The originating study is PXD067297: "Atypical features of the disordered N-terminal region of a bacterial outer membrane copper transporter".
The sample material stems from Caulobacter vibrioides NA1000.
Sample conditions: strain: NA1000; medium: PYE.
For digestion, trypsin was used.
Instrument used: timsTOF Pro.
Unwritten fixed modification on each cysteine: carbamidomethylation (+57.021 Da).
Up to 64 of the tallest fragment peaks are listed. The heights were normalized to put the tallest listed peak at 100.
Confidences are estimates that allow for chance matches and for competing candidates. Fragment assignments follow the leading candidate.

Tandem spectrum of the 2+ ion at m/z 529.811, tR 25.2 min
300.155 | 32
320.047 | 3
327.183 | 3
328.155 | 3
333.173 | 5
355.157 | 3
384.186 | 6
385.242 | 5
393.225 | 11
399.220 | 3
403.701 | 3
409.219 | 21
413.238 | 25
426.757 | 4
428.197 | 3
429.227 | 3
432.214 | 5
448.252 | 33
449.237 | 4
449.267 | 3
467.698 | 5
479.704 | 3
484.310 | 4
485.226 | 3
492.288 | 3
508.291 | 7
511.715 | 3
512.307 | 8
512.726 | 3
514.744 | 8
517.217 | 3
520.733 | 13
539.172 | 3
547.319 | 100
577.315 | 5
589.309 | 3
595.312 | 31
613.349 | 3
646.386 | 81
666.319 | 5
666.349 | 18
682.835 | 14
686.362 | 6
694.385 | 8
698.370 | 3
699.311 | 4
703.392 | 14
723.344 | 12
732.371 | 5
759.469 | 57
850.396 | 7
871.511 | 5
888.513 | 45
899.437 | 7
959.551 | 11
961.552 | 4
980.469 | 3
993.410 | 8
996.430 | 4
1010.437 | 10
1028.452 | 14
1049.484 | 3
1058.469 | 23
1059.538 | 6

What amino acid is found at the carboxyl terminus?
R, that is, arginine.

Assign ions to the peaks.
y4 (448.25), y5 +V (547.32), y6 +V (646.39), y7 +L (759.47), y8 +E (888.51), y9 +A (959.55), b3 +VAE (300.16), b4 +L (413.24), b5 +V (512.31), a4 (385.24), a5 (484.31)

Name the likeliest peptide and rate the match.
{"VAELVVTATR": "firm"}

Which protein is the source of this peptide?
Vitamin B12 receptor (CCNA_01826, A0A0H3C7I0), residues 41 to 50.

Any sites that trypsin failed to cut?
None.